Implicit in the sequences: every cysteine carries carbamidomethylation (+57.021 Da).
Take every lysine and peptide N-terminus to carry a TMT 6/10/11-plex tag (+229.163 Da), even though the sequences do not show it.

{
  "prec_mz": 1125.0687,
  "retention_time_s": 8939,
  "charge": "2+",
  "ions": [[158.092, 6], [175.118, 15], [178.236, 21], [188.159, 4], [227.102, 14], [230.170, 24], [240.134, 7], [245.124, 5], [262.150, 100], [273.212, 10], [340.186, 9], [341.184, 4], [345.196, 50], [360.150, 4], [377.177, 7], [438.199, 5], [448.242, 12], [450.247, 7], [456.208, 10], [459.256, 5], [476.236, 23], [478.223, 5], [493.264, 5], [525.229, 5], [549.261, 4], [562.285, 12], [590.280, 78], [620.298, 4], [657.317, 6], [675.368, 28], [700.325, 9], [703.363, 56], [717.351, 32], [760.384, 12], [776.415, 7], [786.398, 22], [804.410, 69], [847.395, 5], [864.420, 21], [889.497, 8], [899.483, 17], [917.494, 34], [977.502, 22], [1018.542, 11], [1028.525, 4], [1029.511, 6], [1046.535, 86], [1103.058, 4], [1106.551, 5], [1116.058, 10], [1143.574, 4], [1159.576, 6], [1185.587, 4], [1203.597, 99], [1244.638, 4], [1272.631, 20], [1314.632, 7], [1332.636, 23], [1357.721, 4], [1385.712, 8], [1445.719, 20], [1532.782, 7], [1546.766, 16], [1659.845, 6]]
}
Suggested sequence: DMNLTLEPEIFPAATDSR - high
Error: -0.9 ppm | Explained intensity: 92% | Bond coverage: 17 of 17 | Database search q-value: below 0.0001 | Taxon: Felis catus | Observed mass: 2248.123 Da | Stretches of unproven order: none
Identified fragments:
158.092,y1-NH3
175.118,y1
227.102,internal EP
230.170,intact tag
240.134,internal PAA
245.124,y2-NH3
262.150,y2
340.186,internal LEP
341.184,internal PAAT
345.196,b1
360.150,y3-NH3
377.177,y3
448.242,a2
456.208,internal PAATD
476.236,b2
478.223,y4
549.261,y5
562.285,a3
590.280,b3
620.298,y6
675.368,a4
700.325,y7-NH3
703.363,b4
717.351,y7
776.415,a5
786.398,b5-H2O
804.410,b5
847.395,y8-NH3
864.420,y8
889.497,a6
899.483,b6-H2O
917.494,b6
977.502,y9
1018.542,a7
1028.525,b7-H2O
1029.511,b7-NH3
1046.535,b7
1106.551,y10
1116.058,precursor-H2O(2+)
1185.587,y11-H2O
1203.597,y11
1244.638,a9
1272.631,b9
1314.632,y12-H2O
1332.636,y12
1357.721,a10
1385.712,b10
1445.719,y13
1532.782,b11
1546.766,y14
1659.845,y15

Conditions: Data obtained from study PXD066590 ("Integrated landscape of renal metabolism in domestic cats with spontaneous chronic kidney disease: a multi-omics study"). Organism: Felis catus. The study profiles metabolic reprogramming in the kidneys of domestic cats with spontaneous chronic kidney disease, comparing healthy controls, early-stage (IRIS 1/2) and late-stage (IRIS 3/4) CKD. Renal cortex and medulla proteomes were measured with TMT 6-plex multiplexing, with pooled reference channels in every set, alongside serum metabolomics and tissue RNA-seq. The sample: material: kidney cortex. Digestion protease: trypsin. Instrument of acquisition: Orbitrap Fusion Lumos.